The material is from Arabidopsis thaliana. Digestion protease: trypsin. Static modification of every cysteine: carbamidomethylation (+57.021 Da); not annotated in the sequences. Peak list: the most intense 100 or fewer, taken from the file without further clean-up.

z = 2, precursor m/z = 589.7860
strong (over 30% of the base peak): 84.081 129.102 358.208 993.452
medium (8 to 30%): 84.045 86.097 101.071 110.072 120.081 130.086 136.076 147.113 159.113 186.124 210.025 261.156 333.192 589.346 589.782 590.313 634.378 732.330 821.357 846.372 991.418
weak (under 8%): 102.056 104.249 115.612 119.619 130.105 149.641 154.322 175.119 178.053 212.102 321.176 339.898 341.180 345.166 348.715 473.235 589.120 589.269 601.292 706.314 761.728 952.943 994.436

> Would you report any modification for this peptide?
None to report.

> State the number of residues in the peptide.
Residue count: 10.

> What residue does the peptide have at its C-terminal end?
K, lysine.

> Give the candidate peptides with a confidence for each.
GKFNMQDPNK
Est. probability: 99%
Alternative assignments: none

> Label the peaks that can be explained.
imm(Q-NH3) = 84.045; imm(K-NH3) = 84.081; imm(Q) = 101.071; imm(F) = 120.081; y1-H2O = 129.102; y1-NH3 = 130.086; y1-H2O isotope = 130.105; y1 = 147.113; b2 = 186.124; int. PN = 212.102; y2 = 261.156; b3 = 333.192; y3-NH3 = 341.180; y3 = 358.208; y4 = 473.235; prec²⁺ = 589.782; y5 = 601.292; y6 = 732.330; b7 = 821.357; y7 = 846.372; y8 = 993.452